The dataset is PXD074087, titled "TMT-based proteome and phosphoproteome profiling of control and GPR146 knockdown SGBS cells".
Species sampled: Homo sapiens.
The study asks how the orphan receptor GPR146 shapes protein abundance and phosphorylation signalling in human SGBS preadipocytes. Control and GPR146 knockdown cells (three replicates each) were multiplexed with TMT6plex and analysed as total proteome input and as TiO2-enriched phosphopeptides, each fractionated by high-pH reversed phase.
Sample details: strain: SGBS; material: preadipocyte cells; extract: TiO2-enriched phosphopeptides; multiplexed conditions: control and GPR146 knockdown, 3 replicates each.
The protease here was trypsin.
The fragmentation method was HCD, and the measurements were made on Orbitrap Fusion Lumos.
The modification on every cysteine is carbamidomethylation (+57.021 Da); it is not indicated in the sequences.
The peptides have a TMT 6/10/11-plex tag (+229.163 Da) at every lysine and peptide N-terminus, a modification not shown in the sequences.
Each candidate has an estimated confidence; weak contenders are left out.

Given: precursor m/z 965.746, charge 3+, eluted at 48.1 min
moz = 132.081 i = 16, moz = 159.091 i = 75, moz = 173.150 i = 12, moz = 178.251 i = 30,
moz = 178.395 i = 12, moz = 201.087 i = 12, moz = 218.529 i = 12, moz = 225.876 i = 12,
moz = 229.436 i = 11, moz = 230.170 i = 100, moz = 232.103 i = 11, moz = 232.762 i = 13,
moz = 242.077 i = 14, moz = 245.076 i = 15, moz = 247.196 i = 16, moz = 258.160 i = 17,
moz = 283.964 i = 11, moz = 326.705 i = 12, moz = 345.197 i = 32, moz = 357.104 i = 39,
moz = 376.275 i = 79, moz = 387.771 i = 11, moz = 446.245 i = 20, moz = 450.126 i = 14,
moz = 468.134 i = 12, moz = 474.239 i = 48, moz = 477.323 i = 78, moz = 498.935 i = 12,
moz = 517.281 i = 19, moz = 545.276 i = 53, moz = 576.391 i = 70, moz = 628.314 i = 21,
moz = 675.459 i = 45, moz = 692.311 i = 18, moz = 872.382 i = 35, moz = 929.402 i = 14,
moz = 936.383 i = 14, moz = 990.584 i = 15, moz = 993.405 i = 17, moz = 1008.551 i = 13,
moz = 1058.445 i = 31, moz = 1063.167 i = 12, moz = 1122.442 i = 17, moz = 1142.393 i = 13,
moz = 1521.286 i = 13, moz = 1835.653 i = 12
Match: DEAM[+15.9949]EDGEEGS[+79.9663]DDEAEWVVTK [0.99]
PTMs: oxidation on M4 and phosphorylation on S11
Chemical formula: C111[13C]8H182N25[15N]2O52PS
Monoisotopic mass: 2894.2095 Da
Cleavages seen: 12 of 20
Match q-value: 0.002
Observed mass: 2894.216 Da
Cleavage: one end was not made by the enzyme
Order not fixed by the main ion series: E5-D6, E9-A15, E16-W17
Fragment ions:
159.091  W immonium
201.087  EA internal
230.170  intact tag
245.076  ED internal
345.197  b1
376.275  y1
446.245  a2
474.239  b2
477.323  y2
517.281  a3
545.276  b3
576.391  y3
628.314  b4-CH4SO
675.459  y4
692.311  b4
872.382  b6-CH4SO
929.402  b7-CH4SO
936.383  b6
990.584  y6
993.405  b7
1058.445  b8-CH4SO
1122.442  b8